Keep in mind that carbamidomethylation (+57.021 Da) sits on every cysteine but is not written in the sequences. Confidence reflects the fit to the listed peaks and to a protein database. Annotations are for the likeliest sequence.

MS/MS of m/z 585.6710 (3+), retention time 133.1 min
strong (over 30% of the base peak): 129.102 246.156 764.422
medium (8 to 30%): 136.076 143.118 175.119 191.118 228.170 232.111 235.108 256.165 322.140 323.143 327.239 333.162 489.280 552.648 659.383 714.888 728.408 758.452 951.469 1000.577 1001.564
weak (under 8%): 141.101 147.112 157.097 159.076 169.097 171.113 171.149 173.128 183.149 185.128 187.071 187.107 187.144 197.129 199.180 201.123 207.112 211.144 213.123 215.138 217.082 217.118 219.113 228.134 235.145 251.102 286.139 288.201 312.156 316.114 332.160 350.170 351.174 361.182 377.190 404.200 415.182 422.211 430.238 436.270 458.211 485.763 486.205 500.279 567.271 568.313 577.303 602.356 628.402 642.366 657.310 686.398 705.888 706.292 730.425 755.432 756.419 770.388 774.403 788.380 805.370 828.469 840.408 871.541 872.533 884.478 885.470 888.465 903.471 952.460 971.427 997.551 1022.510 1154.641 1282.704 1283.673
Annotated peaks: 246.16 [y2], 764.42 [y14 2+], 659.38 [y6], 714.89 [y13 2+], 758.45 [y7], 228.17 [b2], 1000.58 [y9], 175.12 [y1], 489.28 [y4], 552.65 [y15 3+], 327.24 [b3], 884.48 [b8], 871.54 [y8], 316.11 [int(GEE)], 755.43 [b7], 415.18 [int(VGEE)], 997.55 [b9], 211.14 [b2-NH3], 602.36 [y5], 361.18 [y3], 705.89 [y13-H2O 2+], 286.14 [int(VGE)], 828.47 [y15 2+], 436.27 [y8 2+]
Putative peptide: VKVGEEIEIVGIKDAR, near certain, 99%
Mods: none
Formula: C77H135N21O25
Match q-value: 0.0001
Neutral mass: 1753.991 Da

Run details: Experimental condition: organism: Synechococcus; treatment: cyanophage infection. Proteins were proteolysed with trypsin. Instrument: Q Exactive, HCD.